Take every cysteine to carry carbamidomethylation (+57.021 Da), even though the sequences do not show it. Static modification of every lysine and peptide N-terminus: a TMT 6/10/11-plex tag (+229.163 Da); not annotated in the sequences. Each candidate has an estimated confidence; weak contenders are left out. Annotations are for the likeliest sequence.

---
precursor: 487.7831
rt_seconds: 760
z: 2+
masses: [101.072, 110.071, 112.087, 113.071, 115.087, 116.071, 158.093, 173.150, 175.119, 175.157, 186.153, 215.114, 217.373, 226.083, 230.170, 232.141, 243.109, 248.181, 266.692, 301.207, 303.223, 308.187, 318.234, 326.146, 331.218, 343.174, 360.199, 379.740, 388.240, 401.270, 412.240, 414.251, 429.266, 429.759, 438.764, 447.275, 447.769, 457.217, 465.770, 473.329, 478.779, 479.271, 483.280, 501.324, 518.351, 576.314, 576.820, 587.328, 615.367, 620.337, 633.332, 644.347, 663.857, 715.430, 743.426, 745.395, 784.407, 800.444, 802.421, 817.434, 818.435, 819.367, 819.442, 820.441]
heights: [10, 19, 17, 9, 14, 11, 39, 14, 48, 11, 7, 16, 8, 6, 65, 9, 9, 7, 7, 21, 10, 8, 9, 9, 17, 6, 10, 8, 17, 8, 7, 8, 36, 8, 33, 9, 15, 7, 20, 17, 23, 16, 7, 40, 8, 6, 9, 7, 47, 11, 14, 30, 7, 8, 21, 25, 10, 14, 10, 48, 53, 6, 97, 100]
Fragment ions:
tag ion: 230.170
y1: 175.119
b4: 615.367
b3: 501.324
y1-NH3: 158.093
y6: 644.347
precursor-H2O²⁺: 478.779
b5: 743.426
b2: 388.240
b1: 331.218
imm(R-NH3): 112.087
a3: 473.329
y2-NH3: 215.114
precursor-NH3²⁺: 479.271
b6: 800.444
imm(Q): 101.072
a1: 303.223
y3: 360.199
y2: 232.141
a5: 715.430
y5: 587.328
y4-NH3: 457.217
y3-NH3: 343.174
Assignment: TGLNQGR
Probability correct: 98%
Lower-ranked matches: none
Modified residues: only the fixed ones; Chemical formula: C37[13C]4H72N13[15N]O13; Calculated monoisotopic mass: 973.5508 Da; Share of listed intensity explained: 41%; Cleavages seen: 6 of 6; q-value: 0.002; Order not fixed by the main ion series: none

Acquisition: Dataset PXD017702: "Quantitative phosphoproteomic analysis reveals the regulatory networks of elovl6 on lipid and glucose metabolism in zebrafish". The biological source of the sample is Danio rerio. The sample: material: liver; extract: IMAC phosphopeptide enrichment; tmt mix: wild type and elovl6 knockout livers. Proteolytic enzyme: trypsin. Instrument: Q Exactive Plus (fragmentation by HCD).